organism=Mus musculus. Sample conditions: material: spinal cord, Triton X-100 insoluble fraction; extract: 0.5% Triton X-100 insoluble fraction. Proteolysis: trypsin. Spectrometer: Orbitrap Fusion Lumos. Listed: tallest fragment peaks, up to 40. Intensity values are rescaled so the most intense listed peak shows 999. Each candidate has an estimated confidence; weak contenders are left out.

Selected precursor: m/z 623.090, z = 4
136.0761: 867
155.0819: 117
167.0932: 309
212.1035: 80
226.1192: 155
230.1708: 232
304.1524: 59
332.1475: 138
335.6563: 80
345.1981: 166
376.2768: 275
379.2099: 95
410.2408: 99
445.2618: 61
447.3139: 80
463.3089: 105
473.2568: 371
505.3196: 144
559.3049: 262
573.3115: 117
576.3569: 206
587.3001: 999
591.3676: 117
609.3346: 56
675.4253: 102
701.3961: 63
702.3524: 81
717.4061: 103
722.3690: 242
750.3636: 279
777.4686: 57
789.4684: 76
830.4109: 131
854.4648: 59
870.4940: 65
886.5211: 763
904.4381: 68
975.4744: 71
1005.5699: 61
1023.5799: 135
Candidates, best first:
1. [+229.1629]-DQNYPGAIAIH[+57.0215]HPNVAEK[+229.1629] (0.85)
2. other (0.15)
Modifications: a TMT 6/10/11-plex tag on the N-terminus, carbamidomethylation on H11 and a TMT 6/10/11-plex tag on K18
Elemental formula: C105[13C]8H175N29[15N]2O32
Bond coverage: 15 of 17
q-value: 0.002
From protein: Protease 1 (P15636)
Organism: Achromobacter lyticus
Explained peaks: {"376.2768": "y1", "505.3196": "y2", "576.3569": "y3", "675.4253": "y4", "789.4684": "y5", "886.5211": "y6", "1023.5799": "y7", "609.3346": "y8++", "701.3961": "y10++", "870.4940": "y14++", "345.1981": "b1", "473.2568": "b2", "587.3001": "b3", "750.3636": "b4", "904.4381": "b6", "975.4744": "b7", "1005.5699": "y7-H2O", "445.2618": "a2", "559.3049": "a3", "722.3690": "a4", "155.0819": "int(PG)", "212.1035": "int(PN)", "226.1192": "int(PGA)", "304.1524": "int(H[+57.0215]H-CO)", "332.1475": "int(H[+57.0215]H)", "379.2099": "int(AIH[+57.0215])", "410.2408": "int(PGAIA)", "136.0761": "immonium Y", "230.1708": "intact tag"}